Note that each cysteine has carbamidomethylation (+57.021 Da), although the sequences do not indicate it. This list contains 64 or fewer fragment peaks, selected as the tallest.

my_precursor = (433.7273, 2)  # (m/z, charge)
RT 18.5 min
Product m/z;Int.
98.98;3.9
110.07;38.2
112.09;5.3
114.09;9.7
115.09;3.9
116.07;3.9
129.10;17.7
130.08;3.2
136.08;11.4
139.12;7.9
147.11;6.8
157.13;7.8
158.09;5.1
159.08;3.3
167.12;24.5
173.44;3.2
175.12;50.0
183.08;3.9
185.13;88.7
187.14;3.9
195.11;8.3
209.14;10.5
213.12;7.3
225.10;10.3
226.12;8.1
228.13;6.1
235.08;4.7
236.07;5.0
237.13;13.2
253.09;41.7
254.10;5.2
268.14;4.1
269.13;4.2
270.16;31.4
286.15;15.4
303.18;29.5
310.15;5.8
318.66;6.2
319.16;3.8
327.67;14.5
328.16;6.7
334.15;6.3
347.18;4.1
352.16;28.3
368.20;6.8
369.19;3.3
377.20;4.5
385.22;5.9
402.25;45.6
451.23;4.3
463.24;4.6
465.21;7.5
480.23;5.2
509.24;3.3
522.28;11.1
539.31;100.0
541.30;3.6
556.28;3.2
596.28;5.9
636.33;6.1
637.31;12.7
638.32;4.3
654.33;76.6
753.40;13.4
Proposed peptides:
1) (ac)-AVDHVQR [90%]
Modified residues: acetylation on the N-terminus
Mass error: -0.7 ppm
Source protein: Tetraspanin-7 (Tspan7, Q62283)
Observed mass: 865.440 Da
Explained peaks: 175.12 is y_1+ +R; 303.18 is y_2+ +Q; 402.25 is y_3+ +V; 539.31 is y_4+ +H; 270.16 is y_4++; 654.33 is y_5+ +D; 327.67 is y_5++; 753.40 is y_6+ +V; 377.20 is y_6++; 213.12 is b_2+ +(ac)-AV; 465.21 is b_4+ +DH; 158.09 is y_1-NH3+; 286.15 is y_2-NH3+; 385.22 is y_3-NH3+; 522.28 is y_4-NH3+; 637.31 is y_5-NH3+; 318.66 is y_5-H2O++; 319.16 is y_5-NH3++; 368.20 is y_6-H2O++; 195.11 is b_2-H2O+; 185.13 is a_2+; 209.14 is internal HV-CO; 225.10 is internal DH-CO; 228.13 is internal VQ; 237.13 is internal HV; 253.09 is internal DH; 352.16 is internal VDH; 451.23 is internal VDHV; 110.07 is imm. H; 112.09 is imm. R-NH3

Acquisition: The sample was sourced from Mus musculus. Sample details: material: cerebral cortex; treatment: naive (no nerve injury); fraction: 5. The sample was digested using trypsin. Fragmentation was carried out by HCD, with Orbitrap Fusion as the instrument.